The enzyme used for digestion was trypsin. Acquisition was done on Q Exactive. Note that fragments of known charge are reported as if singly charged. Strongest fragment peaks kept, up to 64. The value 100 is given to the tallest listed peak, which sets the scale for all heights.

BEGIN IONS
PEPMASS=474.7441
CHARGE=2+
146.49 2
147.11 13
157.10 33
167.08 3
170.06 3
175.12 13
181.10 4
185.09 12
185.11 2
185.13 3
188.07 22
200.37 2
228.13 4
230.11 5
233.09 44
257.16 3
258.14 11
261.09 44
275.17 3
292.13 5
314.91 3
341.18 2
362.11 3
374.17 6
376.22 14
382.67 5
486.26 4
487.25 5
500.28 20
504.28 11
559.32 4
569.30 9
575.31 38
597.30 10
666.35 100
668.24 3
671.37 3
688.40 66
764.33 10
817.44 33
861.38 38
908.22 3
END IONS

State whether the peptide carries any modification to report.
No modification to report.

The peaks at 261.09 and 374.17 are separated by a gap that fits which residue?
Subtraction gives 113.08, which matches the residue mass of leucine or isoleucine (L/I) (113.08).

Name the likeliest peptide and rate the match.
MEIAQTQK
Reliability: 99%

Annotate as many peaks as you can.
y1 (147.11), y2 (275.17), y3 (376.22), y4 (504.28), y5 (575.31), y6 (688.40), y7 (817.44), b2 (261.09), b3 (374.17), y2-H2O (257.16), y2-NH3 (258.14), y4-H2O (486.26), y4-NH3 (487.25), y6-NH3 (671.37), a2 (233.09), internal-IA (185.13), internal-QT (230.11)

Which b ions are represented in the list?
b2 and b3.

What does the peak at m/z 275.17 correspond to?
At m/z 275.17 the ion is y2, which denotes the last 2 residues (QK), charge 1+.

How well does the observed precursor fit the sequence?
From the calculated m/z, 474.7446, an error of -1.0 ppm follows.

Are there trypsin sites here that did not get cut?
Count: 0.